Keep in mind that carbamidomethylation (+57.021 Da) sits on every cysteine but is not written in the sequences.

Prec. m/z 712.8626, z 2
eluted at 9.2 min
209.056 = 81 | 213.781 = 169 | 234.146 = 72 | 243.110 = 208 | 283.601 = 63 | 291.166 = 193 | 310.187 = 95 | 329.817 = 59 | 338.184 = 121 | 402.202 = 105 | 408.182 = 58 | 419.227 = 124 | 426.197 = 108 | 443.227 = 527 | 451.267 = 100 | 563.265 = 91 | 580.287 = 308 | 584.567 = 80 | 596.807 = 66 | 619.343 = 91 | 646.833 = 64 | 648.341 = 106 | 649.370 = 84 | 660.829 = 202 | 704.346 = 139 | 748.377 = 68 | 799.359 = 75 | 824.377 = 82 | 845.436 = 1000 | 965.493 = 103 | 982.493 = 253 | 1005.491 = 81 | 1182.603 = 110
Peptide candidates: {"NQK[+72.0211]HPESIQGSK": "very likely, 90%"}
Chemical formula: C59H97N19O22 | Theoretical neutral mass: 1423.7056 Da | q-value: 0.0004 | Precursor neutral mass: 1423.711 Da | Residues whose order the peaks leave open: N1-Q2, S7-I8, S11-K12
Matched peaks: y2 +SK 234.146, y3 +G 291.166, y4 +Q 419.227, y6 +SI 619.343, y7 +E 748.377, y8 +P 845.436, y9 +H 982.493, y10 +K[+72.0211] 1182.603, b2 +NQ 243.110, b3 +K[+72.0211] 443.227, b4 +H 580.287, y4-NH3 402.202, y11-H2O++ 646.833, b3-NH3 426.197, b4-NH3 563.265, precursor-NH3++ 704.346, int K[+72.0211]H-CO 310.187, int K[+72.0211]H 338.184

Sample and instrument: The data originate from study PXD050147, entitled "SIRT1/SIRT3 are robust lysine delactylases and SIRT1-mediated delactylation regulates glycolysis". The sample analysed here came from Homo sapiens. Conditions of this sample: strain: HepG2; material: cells; health: hepatoblastoma; genotype: SIRT1 knockout; extract: lysine lactylation peptide enrichment (pan anti-Kla). Digestion: trypsin. Measured on Q Exactive HF (HCD).